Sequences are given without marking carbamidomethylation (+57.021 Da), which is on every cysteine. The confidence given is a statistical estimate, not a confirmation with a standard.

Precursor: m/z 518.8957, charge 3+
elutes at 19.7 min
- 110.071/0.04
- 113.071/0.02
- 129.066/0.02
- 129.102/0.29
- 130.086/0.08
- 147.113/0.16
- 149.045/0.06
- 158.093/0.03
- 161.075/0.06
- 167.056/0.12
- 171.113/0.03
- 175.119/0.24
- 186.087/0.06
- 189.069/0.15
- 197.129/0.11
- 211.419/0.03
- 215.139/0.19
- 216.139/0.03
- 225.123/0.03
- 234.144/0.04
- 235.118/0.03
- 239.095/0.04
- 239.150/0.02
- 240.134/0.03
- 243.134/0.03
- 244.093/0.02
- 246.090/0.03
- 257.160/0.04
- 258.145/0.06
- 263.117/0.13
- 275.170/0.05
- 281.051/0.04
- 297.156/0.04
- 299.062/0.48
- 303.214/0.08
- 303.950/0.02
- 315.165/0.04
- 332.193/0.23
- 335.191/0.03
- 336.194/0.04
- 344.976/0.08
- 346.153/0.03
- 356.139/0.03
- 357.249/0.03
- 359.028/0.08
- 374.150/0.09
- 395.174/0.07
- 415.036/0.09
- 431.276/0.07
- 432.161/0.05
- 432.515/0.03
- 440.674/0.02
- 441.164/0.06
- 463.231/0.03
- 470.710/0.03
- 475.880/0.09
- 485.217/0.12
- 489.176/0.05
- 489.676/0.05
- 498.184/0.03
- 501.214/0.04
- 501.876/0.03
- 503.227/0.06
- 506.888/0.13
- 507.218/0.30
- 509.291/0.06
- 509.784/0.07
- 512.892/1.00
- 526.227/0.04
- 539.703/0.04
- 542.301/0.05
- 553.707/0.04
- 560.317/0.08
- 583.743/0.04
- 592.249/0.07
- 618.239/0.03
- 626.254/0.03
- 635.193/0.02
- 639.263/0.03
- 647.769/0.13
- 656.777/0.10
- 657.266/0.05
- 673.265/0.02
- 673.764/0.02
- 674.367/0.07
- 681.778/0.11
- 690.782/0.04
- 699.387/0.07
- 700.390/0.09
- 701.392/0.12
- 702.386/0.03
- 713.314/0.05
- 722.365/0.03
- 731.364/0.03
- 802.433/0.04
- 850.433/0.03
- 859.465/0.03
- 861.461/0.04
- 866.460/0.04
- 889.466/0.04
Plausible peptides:
1. ELENEVENEQKR + a calcium ion in place of two protons (+37.947 Da) (site open) (90%)
Measured neutral mass: 1553.665 Da
Fragment annotation: y1-NH3 = 158.093, y1 = 175.119, a2 = 215.139, y3^2+ = 216.139, b2-H2O = 225.123, b2 = 243.134, y2 = 303.214, y9^3+ = 395.174, y3 = 431.276, y7^2+ = 470.710, y11^3+ = 475.880, precursor-H2O^3+ = 512.892, y8-H2O^2+ = 526.227, y4-H2O = 542.301, y4 = 560.317, y9-NH3^2+ = 583.743, y9^2+ = 592.249, y10-H2O^2+ = 647.769, y10^2+ = 656.777, y5 = 674.367, b11-H2O^2+ = 681.778, b11^2+ = 690.782, y11^2+ = 713.314

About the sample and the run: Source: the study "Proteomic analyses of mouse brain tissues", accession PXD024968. The sample was prepared from Mus musculus. Enzyme: trypsin. Acquired on Q Exactive HF with HCD.